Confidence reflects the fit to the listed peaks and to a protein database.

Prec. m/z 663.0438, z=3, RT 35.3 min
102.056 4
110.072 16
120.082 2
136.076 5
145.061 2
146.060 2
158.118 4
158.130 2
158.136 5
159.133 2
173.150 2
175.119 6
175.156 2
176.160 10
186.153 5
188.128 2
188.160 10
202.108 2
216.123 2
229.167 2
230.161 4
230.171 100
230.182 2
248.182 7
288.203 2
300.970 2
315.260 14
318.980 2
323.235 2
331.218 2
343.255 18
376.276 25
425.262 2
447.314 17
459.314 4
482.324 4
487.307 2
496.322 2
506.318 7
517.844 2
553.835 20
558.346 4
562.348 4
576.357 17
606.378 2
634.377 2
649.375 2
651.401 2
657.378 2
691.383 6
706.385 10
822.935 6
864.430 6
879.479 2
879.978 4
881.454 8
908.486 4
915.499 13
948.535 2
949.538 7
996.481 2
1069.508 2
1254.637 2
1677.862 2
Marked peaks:
ion	m/z
y1	376.276
y2	447.314
y3	576.357
y4	691.383
y5	881.454
y6	996.481
y9²⁺	822.935
b1	343.255
b2	506.318
b3	634.377
b4²⁺	496.322
b5²⁺	553.835
b7²⁺	706.385
y3-H2O	558.346
y5-NH3	864.430
a1	315.260
a3	606.378
immonium E	102.056
immonium Y	136.076
intact tag	230.171
Assignment: (tmt)-LYQK(tmt)DW(kyn)DEAK(tmt), highly likely
Modified residues: a TMT 6/10/11-plex tag on the N-terminus, a TMT 6/10/11-plex tag on K4, oxidation to kynurenine on W6 and a TMT 6/10/11-plex tag on K10
Precursor error: +3.3 ppm
Intensity explained: 63%
Backbone bonds with an ion: 9 of 9
Source protein: Nebulin (Neb, A0A571BF58)
Location: 4210-4219
Taxon: Mus musculus

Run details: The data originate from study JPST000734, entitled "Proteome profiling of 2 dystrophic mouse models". The sample was sourced from Mus musculus. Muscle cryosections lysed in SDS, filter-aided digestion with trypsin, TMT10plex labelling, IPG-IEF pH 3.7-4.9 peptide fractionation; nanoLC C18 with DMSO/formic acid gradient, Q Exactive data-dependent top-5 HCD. Experimental condition: strain: C57BL/6 background; material: tibialis anterior muscle; health: mixed: healthy and Duchenne muscular dystrophy models; time: 80 weeks of age; multiplexed genotypes: wild type, mdx, mdx52 (3 mice each); fraction: IEF fraction 62. Digestion of the proteins employed trypsin. The instrument was Q Exactive, and the fragmentation method was HCD.